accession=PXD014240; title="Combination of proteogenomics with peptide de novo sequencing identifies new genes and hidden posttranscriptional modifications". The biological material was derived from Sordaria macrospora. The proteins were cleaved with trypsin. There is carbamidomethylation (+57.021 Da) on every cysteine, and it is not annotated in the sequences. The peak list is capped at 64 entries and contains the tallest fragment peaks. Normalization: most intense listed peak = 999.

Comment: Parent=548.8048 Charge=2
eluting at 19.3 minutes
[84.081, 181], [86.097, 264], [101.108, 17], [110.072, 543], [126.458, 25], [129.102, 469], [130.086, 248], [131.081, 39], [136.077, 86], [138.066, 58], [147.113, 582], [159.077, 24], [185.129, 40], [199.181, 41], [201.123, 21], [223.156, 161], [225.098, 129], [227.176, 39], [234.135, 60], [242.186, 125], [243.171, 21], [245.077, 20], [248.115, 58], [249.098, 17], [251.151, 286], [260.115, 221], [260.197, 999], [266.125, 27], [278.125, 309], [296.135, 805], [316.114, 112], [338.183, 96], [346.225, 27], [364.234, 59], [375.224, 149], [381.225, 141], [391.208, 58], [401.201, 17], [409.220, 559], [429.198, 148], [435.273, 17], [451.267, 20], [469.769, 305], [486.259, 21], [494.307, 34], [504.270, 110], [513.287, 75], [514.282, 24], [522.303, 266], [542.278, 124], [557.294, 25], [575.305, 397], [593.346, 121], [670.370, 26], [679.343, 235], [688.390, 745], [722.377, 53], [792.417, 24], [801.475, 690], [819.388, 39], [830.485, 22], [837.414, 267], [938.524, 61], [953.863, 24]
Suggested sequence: ASHLIAEDLK
ID confidence: 99%
Modifications: none
Explained intensity: 90%
Protein match: Fatty acid synthase subunit beta (SMACR_00840, A0A8S8ZKQ6)
Protein's organism: Sordaria macrospora
Assigned peaks: 84.081 immonium K-NH3, 86.097 immonium L/I, 101.108 immonium K, 110.072 immonium H, 129.102 y1-H2O+, 130.086 y1-NH3+, 131.081 a2+, 147.113 y1+, 159.077 b2+, 185.129 int IA, 199.181 int LI-CO, 223.156 int HL-CO, 225.098 int SH, 227.176 int LI, 242.186 y2-H2O+, 243.171 y2-NH3+, 245.077 int ED, 251.151 int HL, 260.197 y2+, 278.125 b3-H2O+, 296.135 b3+, 316.114 int AED, 338.183 int SHL, 364.234 int HLI, 375.224 y3+, 381.225 a4+, 391.208 b4-H2O+, 409.220 b4+, 429.198 int IAED, 435.273 int HLIA, 451.267 int SHLI, 469.769 y8++, 486.259 y4-H2O+, 494.307 a5+, 504.270 y4+, 513.287 y9++, 522.303 b5+, 557.294 y5-H2O+, 575.305 y5+, 593.346 b6+, 670.370 y6-H2O+, 688.390 y6+, 722.377 b7+, 801.475 y7+, 837.414 b8+, 938.524 y8+